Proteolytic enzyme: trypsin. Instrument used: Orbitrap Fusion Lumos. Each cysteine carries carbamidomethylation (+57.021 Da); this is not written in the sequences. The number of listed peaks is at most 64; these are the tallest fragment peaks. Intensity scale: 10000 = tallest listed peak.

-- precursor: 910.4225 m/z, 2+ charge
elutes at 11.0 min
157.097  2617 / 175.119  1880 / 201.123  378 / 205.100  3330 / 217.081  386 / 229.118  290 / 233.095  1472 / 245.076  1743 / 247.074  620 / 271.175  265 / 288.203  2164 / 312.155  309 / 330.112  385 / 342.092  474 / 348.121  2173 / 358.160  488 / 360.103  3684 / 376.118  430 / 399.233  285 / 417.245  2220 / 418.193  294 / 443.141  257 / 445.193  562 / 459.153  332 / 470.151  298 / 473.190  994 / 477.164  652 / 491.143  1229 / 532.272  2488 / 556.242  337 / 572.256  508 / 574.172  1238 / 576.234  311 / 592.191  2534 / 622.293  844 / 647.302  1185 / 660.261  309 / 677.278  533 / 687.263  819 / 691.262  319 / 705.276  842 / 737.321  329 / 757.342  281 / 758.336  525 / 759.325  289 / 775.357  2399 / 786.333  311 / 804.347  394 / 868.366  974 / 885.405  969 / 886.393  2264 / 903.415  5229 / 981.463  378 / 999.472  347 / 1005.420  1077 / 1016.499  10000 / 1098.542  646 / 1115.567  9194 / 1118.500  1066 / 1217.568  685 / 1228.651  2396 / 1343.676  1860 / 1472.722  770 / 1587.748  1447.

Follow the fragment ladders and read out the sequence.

The precursor m/z of 910.4225 at charge 2+ translates to a neutral mass of 1818.830 Da.

y ladder as read from the C-terminus, with water plus a proton (19.018) as the base:
y1 175.119: +156.101 = R
y2 288.203: +113.084 = L/I
y3 417.245: +129.042 = E
y4 532.272: +115.027 = D
y5 647.302: +115.030 = D
y6 775.357: +128.055 = Q
y7 903.415: +128.058 = Q
y8 1016.499: +113.084 = L/I
y9 1115.567: +99.068 = V
y10 1228.651: +113.084 = L/I
y11 1343.676: +115.025 = D
y12 1472.722: +129.046 = E
y13 1587.748: +115.026 = D
Difference between MH+ and the last y ion: 232.09 = a gap consistent with M + T

b fragments, read from the N-terminus, starting with one proton (1.007):
b2 233.095: +232.088 = a gap consistent with M + T
b3 348.121: +115.026 = D
b4 477.164: +129.043 = E
b5 592.191: +115.027 = D
b6 705.276: +113.085 = L/I
b7 804.347: +99.071 = V

Putting the steps together: [232.088 Da]DEDLVLQQDDELR. This is not a full sequence. I and L are not distinguished.

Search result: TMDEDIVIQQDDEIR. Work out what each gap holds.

Gap 232.088 -> TM (232.088)
Calculated mass 1818.831 Da; observed 1818.830 Da.

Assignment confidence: high, 99%
Assigned peaks:
- y1+, 175.119
- internal DI-CO, 201.123
- a2+, 205.100
- internal DE-CO, 217.081
- internal DI, 229.118
- b2+, 233.095
- internal DE, 245.076
- internal MD, 247.074
- y2-NH3+, 271.175
- y2+, 288.203
- b3-H2O+, 330.112
- internal DED-H2O, 342.092
- b3+, 348.121
- internal EDI, 358.160
- internal DED, 360.103
- internal MDE, 376.118
- y3-H2O+, 399.233
- y3+, 417.245
- b4-H2O+, 459.153
- internal DEDI, 473.190
- b4+, 477.164
- internal MDED, 491.143
- y4+, 532.272
- b5+, 592.191
- y5+, 647.302
- a6+, 677.278
- b6-H2O+, 687.263
- b6+, 705.276
- y6-H2O+, 757.342
- y6-NH3+, 758.336
- y6+, 775.357
- b7-H2O+, 786.333
- b7+, 804.347
- y7-H2O+, 885.405
- y7-NH3+, 886.393
- y7+, 903.415
- y8-NH3+, 999.472
- y8+, 1016.499
- y9-NH3+, 1098.542
- y9+, 1115.567
- y10+, 1228.651
- y11+, 1343.676
- y12+, 1472.722
- y13+, 1587.748